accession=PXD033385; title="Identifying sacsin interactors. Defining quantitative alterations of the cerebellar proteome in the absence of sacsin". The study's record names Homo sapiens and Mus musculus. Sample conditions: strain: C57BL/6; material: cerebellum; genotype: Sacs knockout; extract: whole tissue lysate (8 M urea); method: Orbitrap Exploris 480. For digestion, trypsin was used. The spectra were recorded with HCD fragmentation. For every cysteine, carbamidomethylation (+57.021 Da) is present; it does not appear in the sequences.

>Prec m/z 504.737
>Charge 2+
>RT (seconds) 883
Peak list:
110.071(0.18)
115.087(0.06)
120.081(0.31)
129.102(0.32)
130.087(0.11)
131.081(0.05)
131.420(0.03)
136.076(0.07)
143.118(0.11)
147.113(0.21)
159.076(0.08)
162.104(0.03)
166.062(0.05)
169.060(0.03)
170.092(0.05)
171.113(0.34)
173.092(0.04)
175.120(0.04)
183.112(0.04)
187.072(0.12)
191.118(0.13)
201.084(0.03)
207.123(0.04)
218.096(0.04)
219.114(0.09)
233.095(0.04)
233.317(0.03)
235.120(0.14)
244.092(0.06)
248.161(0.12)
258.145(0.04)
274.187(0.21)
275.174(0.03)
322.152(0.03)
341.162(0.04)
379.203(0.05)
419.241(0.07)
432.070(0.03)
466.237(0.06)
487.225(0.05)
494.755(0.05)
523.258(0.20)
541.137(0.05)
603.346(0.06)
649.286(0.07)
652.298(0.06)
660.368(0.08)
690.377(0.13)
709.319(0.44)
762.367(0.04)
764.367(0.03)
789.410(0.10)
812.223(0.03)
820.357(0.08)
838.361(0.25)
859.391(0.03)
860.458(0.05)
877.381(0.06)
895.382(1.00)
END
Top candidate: LGEGEGSMTK
Conf.: high, 99%
Other contenders: n/a
Calculated monoisotopic mass: 1007.4594 Da
Matched intensity: 58%
Bonds covered: 9 of 9
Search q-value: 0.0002
Order taken from the database: none
Explained peaks:
129.102 y1-H2O
130.087 y1-NH3
143.118 a2
147.113 y1
159.076 int(GE-CO)
169.060 int(GE-H2O)
171.113 b2
187.072 int(GE)
233.095 int(MT)
244.092 int(GEG)
248.161 y2
379.203 y3
466.237 y4
523.258 y5
652.298 y6
709.319 y7
820.357 y8-H2O
838.361 y8
877.381 y9-H2O
895.382 y9